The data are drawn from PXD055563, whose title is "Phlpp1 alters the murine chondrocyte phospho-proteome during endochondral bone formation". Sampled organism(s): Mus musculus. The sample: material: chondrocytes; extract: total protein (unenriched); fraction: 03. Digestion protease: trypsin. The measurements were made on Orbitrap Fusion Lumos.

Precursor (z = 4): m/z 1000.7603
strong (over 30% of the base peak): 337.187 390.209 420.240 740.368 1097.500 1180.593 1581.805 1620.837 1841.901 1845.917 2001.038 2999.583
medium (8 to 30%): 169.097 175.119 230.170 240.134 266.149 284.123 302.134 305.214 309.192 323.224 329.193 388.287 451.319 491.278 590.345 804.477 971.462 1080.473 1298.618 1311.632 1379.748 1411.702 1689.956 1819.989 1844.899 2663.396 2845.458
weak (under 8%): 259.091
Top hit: EEETEAAIGAPPAAPEGPETK(tmtpro)PVLMPLTEGPGAEGPR
Certainty: probable
Mods: a TMTpro tag on K21 | Chemical formula: C168[13C]7H280N42[15N]2O60S | Calculated monoisotopic mass: 3999.0108 Da | Mass error: +0.3 ppm | Matched intensity: 38% | Bond coverage: 9 of 36 | Protein: Transcription intermediary factor 1-beta (Trim28, Q62318) | Precursor neutral mass: 3999.012 Da | Order taken from the database: E3-A10, P11-A14, P15-K21, P22-L24, P26-E29, G30-E34, G35-P36
Interpreted peaks:
m/z 1180.593: y12
m/z 1620.837: y16
m/z 740.368: y8
m/z 337.187: internal-APPA
m/z 2999.583: y27
m/z 2663.396: y23
m/z 175.119: y1
m/z 329.193: y3
m/z 1311.632: y13
m/z 305.214: tag ion
m/z 266.149: internal-APP
m/z 240.134: internal-PAA
m/z 1080.473: b11-H2O
m/z 284.123: internal-PEG
m/z 302.134: internal-TEA
m/z 259.091: b2